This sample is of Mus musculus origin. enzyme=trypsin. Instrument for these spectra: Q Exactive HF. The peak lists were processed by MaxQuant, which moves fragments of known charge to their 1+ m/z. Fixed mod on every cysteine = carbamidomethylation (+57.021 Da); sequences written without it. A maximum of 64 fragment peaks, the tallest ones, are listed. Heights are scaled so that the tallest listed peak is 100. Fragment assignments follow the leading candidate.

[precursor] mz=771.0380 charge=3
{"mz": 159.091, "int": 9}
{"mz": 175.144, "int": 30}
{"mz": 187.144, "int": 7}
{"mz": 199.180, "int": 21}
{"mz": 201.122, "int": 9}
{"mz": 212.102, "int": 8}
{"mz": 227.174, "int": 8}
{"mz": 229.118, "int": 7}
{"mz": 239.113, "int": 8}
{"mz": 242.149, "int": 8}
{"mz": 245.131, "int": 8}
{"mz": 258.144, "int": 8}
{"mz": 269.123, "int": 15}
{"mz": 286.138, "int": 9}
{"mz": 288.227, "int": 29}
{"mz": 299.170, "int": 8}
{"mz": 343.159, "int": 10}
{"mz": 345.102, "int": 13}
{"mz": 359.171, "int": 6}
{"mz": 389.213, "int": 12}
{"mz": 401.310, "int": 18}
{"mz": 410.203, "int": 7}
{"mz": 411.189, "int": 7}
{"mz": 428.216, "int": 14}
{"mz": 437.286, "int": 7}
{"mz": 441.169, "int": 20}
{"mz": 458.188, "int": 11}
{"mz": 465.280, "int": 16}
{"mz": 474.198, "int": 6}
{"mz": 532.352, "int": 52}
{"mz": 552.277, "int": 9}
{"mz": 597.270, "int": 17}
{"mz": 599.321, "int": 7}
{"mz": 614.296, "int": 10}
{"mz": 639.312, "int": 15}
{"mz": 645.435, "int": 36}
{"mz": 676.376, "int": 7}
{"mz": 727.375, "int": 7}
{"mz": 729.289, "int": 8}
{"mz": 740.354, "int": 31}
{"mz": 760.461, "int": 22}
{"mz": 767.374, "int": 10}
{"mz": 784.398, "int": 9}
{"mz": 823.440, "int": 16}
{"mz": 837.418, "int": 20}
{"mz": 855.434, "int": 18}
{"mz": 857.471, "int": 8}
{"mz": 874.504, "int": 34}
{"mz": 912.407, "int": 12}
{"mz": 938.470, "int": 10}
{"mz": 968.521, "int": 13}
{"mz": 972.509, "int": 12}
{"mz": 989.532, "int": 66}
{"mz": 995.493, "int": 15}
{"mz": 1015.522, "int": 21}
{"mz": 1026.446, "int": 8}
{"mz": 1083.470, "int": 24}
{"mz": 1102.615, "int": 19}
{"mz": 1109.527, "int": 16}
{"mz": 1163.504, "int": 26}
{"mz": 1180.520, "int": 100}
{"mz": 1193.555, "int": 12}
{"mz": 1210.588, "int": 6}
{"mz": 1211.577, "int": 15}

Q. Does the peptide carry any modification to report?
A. No, none to report.

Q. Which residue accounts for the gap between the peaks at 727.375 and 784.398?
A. Observed 57.023, residue mass 57.021, matched to glycine (G).

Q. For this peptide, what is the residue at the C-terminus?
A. Lysine, i.e. K.

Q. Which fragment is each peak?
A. y3 389.213; y4 552.277; y5 639.312; y6 740.354; y8 912.407; y9 1026.446; y10 1083.470; y11 1180.520; b3 299.170; b4 428.216; b5 614.296; b6 727.375; b7 784.398; b8 855.434; b9 968.521; y2-NH3 258.144; y11-NH3 1163.504; b4-H2O 410.203; b4-NH3 411.189; b5-NH3 597.270; b7-NH3 767.374; b8-H2O 837.418; internal-IGA 242.149; internal-PGN 269.123; internal-PGNGD 441.169; immonium W 159.091

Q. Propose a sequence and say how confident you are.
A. QGLEWIGAIYPGNGDTSYNQK
ID confidence: 0.99
Not ruled out: nothing close

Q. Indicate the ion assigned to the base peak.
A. The peak at m/z 1180.520 is the ion y11, which here means the last 11 residues (PGNGDTSYNQK), charge 1+.

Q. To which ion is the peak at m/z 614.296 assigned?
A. Peak at m/z 614.296, assigned b5: the first 5 residues (QGLEW), charge 1+.